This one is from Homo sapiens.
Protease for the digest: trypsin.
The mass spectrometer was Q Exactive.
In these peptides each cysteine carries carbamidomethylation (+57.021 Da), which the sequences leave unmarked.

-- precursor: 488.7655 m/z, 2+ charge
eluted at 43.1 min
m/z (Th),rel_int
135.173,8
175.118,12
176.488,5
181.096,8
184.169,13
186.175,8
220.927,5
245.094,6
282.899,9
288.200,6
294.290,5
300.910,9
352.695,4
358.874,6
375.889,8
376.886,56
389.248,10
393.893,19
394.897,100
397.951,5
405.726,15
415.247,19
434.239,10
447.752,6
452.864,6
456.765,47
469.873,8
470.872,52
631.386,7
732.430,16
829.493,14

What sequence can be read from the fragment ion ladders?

The 2+ precursor ion, m/z 488.7655, has neutral mass 975.516 Da.

y fragments, read from the C-terminus, starting with one water and one proton (19.018):
y1 175.118: +156.100 = R
y2 288.200: +113.082 = L/I
y3 389.248: +101.048 = T
y ion 631.386: +242.138 = maybe E + L/I, or K + N; order not shown
y ion 732.430: +101.044 = T
y ion 829.493: +97.063 = P
Spacing between the final y ion and MH+: 147.03 = M(+15.99)

These singly charged ions give only part of the sequence: M(+15.99)PT<gap 242.138>TLR. L is written for L/I.

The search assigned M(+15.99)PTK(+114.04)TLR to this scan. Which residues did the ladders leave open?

K(+114.04) weighs 242.138, for the gap of 242.138.
Peptide mass: 975.517 Da (calculated).

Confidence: firm, 99%
Identified fragments:
456.765 → parent-CH4SO++
415.247 → y6++
732.430 → y5+
829.493 → y6+
175.118 → y1+
389.248 → y3+
181.096 → b2-CH4SO+
631.386 → y4+
245.094 → b2+
288.200 → y2+